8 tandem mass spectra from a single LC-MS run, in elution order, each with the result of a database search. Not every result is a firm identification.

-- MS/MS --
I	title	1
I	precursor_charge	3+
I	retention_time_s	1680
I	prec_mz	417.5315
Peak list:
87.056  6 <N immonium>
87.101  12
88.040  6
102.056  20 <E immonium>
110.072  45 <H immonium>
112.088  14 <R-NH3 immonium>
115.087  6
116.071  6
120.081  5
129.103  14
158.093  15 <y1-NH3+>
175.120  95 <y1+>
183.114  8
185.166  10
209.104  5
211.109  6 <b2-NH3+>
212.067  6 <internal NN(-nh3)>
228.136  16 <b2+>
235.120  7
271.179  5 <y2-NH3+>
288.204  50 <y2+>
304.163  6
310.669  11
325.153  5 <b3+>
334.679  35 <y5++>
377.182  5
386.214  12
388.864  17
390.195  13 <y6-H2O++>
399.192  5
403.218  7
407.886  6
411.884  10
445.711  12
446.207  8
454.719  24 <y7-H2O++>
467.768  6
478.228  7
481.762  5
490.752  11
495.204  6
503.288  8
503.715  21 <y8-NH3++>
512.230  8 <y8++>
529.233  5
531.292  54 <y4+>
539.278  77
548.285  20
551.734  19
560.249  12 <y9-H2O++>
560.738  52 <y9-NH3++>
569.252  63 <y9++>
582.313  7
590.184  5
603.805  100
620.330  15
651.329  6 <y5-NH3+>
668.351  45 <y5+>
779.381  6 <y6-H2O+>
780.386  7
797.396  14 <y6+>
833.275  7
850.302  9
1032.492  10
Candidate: LNN(-nh3)EEHNELR, probability 0.75; something unlisted, probability 0.25

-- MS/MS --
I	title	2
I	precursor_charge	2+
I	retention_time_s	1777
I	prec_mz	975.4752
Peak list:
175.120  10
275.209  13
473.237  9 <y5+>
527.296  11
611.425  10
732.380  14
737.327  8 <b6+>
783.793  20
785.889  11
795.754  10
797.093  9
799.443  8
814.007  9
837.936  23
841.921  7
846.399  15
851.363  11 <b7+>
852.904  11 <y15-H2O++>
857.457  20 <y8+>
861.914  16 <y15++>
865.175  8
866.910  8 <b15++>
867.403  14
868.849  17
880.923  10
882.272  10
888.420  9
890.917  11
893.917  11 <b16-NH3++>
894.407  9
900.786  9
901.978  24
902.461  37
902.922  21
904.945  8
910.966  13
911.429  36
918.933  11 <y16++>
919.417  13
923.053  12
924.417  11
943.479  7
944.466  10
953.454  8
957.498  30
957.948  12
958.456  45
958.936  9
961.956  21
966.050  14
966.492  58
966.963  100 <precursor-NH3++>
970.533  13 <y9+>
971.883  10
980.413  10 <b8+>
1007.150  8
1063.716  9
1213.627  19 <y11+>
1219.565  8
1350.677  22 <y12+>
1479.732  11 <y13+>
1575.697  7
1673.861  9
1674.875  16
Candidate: LNNEEHNELREVD(-h2o)GTAK, probability 0.20; LNNEEHNELREVDGT(-h2o)AK, probability 0.15; something unlisted, probability 0.65
Too few site-determining ions to place the modification firmly.

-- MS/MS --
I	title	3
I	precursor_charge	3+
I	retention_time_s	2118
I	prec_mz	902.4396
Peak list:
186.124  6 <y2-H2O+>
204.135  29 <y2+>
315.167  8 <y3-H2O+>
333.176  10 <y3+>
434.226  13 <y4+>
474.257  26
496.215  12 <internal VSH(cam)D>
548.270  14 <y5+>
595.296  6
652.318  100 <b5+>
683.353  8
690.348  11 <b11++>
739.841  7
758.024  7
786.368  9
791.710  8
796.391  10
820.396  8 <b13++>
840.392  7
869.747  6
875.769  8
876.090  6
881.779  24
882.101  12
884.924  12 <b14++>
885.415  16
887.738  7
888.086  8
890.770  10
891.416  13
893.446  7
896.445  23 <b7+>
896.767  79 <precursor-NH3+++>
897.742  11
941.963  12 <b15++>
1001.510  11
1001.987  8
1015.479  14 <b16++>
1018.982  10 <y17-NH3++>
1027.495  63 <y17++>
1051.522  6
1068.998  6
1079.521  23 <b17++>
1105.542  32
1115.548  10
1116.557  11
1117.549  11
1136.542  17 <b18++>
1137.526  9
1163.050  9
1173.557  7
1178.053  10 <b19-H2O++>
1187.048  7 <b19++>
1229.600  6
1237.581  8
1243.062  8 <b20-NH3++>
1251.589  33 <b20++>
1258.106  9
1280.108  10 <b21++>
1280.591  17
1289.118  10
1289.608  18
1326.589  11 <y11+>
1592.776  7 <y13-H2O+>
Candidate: RVSH(cam)DPFAQQRPYENFQNTEGK, probability 0.60; RVSHD(cam)PFAQQRPYENFQNTEGK, probability 0.05; (cam)-RVSHDPFAQQRPYENFQNTEGK, probability 0.05; something unlisted, probability 0.30
Too few site-determining ions to place the modification firmly.

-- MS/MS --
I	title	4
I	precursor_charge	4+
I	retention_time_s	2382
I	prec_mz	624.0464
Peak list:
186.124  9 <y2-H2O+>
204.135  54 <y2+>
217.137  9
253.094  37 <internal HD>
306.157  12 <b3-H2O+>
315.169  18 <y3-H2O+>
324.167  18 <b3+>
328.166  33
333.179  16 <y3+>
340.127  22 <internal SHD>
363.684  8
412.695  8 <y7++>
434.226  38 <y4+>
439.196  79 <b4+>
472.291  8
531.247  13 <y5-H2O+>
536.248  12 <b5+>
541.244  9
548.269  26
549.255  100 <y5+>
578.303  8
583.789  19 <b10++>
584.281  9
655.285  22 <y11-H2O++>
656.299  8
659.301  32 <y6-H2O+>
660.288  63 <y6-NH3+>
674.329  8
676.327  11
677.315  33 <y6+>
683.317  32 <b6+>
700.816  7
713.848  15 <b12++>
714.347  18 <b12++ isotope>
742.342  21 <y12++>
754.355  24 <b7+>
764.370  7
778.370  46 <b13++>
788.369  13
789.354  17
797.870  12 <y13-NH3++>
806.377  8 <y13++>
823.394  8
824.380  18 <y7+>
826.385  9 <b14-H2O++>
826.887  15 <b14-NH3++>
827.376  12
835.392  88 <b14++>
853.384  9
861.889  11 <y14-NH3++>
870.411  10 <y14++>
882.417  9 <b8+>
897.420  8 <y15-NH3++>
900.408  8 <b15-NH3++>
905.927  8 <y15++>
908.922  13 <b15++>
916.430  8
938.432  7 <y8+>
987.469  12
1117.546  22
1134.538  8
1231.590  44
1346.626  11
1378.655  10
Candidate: VSHDPFAQQRPYENFQN(deam)TEGK, probability 0.95

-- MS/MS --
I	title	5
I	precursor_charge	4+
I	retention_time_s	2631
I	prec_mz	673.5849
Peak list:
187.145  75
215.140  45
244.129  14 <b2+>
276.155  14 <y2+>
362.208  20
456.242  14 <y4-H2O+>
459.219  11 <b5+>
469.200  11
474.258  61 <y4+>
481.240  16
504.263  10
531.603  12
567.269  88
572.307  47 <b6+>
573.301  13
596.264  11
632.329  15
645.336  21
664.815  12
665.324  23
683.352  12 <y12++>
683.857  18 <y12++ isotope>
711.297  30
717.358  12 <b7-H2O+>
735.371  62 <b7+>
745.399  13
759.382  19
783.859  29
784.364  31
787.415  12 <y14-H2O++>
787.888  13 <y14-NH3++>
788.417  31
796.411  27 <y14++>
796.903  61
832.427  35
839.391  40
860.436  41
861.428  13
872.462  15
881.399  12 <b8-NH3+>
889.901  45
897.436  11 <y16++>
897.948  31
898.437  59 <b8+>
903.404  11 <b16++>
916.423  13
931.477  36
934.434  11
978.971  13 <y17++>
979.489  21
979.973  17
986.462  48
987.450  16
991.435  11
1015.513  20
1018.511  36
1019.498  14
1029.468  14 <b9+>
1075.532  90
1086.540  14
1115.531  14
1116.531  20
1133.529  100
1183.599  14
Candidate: KN(deam)GGTLYYMAPEHLNDVNAKPTEK, probability 0.90

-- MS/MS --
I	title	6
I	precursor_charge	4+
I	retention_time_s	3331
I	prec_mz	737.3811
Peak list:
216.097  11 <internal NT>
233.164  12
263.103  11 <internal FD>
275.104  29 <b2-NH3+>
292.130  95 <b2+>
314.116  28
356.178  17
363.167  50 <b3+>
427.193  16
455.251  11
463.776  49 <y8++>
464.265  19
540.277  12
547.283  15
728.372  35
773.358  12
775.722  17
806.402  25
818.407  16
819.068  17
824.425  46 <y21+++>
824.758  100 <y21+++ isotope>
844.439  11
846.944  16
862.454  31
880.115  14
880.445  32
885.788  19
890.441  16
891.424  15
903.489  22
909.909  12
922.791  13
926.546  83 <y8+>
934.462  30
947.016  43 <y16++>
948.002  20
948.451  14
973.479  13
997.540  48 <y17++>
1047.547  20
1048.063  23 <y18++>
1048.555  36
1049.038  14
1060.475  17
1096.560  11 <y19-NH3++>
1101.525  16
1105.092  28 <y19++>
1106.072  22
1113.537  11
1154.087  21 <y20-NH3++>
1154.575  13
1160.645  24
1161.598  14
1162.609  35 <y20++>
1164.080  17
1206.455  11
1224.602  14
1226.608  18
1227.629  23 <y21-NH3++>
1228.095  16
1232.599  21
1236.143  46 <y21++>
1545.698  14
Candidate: YQAIFDNTTSLTDK(cam)HLDPIRENLGK, probability 0.20; YQAIFDNTTSLTDKH(cam)LDPIRENLGK, probability 0.15; something unlisted, probability 0.65
Too few site-determining ions to place the modification firmly.

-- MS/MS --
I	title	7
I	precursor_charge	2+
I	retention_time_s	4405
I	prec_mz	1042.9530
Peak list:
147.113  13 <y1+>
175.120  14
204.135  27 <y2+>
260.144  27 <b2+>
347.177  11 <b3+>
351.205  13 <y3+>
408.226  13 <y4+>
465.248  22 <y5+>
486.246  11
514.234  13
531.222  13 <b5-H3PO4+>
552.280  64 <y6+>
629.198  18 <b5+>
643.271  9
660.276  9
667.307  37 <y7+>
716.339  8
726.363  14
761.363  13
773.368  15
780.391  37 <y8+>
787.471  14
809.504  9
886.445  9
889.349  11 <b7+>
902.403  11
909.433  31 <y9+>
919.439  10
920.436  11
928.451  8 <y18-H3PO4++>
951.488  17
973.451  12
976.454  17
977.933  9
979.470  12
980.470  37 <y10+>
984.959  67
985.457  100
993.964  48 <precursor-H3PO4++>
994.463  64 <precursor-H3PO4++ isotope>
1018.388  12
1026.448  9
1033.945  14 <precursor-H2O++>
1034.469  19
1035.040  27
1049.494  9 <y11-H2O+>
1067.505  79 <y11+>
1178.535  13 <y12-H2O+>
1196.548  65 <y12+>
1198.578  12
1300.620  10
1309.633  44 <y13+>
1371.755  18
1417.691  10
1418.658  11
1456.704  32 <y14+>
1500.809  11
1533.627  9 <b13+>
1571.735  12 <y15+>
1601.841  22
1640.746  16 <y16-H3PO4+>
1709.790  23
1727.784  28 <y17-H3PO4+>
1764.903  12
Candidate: MKSS(ph)DFLESAELDSGGFGK, probability 0.90; MKS(ph)SDFLESAELDSGGFGK, probability 0.05
Too few site-determining ions to place the modification firmly.

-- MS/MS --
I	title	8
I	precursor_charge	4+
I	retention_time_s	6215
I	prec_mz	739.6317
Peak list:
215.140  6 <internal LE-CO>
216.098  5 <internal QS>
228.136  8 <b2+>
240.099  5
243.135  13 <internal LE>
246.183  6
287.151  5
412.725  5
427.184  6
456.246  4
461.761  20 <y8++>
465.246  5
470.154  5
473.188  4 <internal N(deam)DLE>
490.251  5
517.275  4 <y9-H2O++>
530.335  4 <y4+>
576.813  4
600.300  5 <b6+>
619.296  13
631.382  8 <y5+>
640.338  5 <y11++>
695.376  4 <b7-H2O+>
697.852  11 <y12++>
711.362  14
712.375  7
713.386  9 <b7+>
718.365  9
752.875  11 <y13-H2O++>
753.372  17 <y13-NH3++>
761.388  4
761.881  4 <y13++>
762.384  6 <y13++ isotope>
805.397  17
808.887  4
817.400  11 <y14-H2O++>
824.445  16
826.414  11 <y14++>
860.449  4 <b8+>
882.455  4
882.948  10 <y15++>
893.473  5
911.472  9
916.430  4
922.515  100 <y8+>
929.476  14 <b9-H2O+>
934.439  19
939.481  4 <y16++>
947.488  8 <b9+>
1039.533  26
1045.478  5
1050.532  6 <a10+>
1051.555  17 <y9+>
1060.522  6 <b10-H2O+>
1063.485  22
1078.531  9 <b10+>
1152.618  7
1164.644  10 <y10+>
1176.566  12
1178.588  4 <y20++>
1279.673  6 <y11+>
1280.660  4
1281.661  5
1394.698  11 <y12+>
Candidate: VQSGLDLFSMLLEQN(deam)DLEPGHTELLR, probability 0.99

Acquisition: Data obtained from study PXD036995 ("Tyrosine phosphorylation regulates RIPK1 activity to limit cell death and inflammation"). Material from Homo sapiens was analysed. The study asks how tyrosine phosphorylation of RIPK1 regulates TNF-induced cell death and inflammation. For the proteomics part, Flag-tagged human RIPK1 was overexpressed in HEK293T cells and immunoprecipitated to identify associated proteins, including candidate kinases, by LC-MS/MS of excised gel bands. Recorded for this sample: strain: HEK293T; material: cells; genotype: overexpression of Flag-tagged human RIPK1; treatment: anti-Flag pull-down of Flag-RIPK1; extract: anti-Flag immunoprecipitate, in-gel tryptic digest. Digestion enzyme: trypsin. The mass spectrometer used was Orbitrap Fusion, with HCD as the fragmentation method.